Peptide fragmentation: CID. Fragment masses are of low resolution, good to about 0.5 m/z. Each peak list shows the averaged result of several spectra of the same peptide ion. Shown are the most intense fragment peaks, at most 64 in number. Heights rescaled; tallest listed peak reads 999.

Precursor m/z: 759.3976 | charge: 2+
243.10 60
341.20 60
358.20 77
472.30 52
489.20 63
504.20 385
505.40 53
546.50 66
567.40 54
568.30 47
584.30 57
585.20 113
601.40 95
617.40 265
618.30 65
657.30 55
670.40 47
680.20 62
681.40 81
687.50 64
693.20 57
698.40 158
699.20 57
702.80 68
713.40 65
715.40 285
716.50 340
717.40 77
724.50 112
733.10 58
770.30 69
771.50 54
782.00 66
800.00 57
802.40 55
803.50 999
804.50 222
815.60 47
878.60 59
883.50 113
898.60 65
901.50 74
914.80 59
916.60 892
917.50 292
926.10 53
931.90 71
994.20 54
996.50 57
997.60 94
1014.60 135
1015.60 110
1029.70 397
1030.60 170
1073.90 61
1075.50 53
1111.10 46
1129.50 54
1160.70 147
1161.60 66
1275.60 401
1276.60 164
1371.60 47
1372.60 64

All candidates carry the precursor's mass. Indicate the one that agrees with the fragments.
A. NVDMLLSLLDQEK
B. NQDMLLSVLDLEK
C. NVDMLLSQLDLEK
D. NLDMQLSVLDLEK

Answer: B

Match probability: 99%
Fragment matches:
* 243.10 = b2
* 341.20 = b3-NH3
* 358.20 = b3
* 472.30 = b4-NH3
* 489.20 = b4
* 504.20 = y4
* 505.40 = y4 M+1
* 584.30 = b5-H2O
* 585.20 = b5-NH3
* 617.40 = y5
* 618.30 = y5 M+1
* 687.50 = a6
* 698.40 = b6-NH3
* 715.40 = b6
* 716.50 = y6
* 717.40 = y6 M+1
* 802.40 = b7
* 803.50 = y7
* 804.50 = y7 M+1
* 883.50 = b8-H2O
* 898.60 = y8-H2O
* 901.50 = b8
* 916.60 = y8
* 917.50 = y8 M+1
* 996.50 = b9-H2O
* 997.60 = b9-NH3
* 1014.60 = b9
* 1015.60 = b9 M+1
* 1029.70 = y9
* 1030.60 = y9 M+1
* 1129.50 = b10
* 1160.70 = y10
* 1161.60 = y10 M+1
* 1275.60 = y11
* 1276.60 = y11 M+1
* 1371.60 = b12